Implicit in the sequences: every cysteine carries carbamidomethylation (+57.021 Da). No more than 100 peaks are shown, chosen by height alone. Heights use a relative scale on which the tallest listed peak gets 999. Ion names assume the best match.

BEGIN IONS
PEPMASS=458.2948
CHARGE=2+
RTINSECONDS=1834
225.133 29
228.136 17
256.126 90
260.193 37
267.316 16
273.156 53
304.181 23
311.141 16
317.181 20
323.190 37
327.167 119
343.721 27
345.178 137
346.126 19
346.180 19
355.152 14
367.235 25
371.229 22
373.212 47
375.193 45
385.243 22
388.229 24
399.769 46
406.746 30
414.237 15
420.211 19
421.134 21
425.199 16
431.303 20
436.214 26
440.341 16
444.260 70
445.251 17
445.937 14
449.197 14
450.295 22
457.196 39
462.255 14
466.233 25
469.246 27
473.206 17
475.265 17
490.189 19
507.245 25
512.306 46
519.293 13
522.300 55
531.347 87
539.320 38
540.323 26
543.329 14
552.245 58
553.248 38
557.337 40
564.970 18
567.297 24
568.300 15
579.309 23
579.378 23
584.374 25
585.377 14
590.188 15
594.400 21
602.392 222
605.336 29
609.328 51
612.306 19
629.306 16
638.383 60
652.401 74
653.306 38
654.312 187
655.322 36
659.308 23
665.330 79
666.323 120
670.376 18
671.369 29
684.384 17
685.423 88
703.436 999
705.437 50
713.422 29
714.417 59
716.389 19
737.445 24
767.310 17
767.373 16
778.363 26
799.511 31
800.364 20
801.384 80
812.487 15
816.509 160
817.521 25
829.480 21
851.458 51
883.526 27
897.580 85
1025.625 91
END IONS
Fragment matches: 260.193 = y2+; 531.347 = y5+; 602.392 = y6+; 703.436 = y7+; 816.509 = y8+; 385.243 = b4+; 557.337 = b6+; 584.374 = y6-H2O+; 685.423 = y7-H2O+; 367.235 = b4-H2O+; 539.320 = b6-H2O+; 638.383 = b7-H2O+; 345.178 = internal TATA; 346.180 = internal TATA M+1; 540.323 = b6-H2O+ M+1; 585.377 = y6-H2O+ M+1
Putative IDs:
- VLTATAVLK, probability 0.99
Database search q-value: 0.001
Protein: CubicO group peptidase, beta-lactamase class C family (SAMN05444388_102346, A0A1M5J2I6)

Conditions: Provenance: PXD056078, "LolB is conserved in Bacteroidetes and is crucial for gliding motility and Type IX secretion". Sampled organism(s): Flavobacterium johnsoniae. The peptides come from proteins digested with trypsin. MS/MS acquired on timsTOF Pro.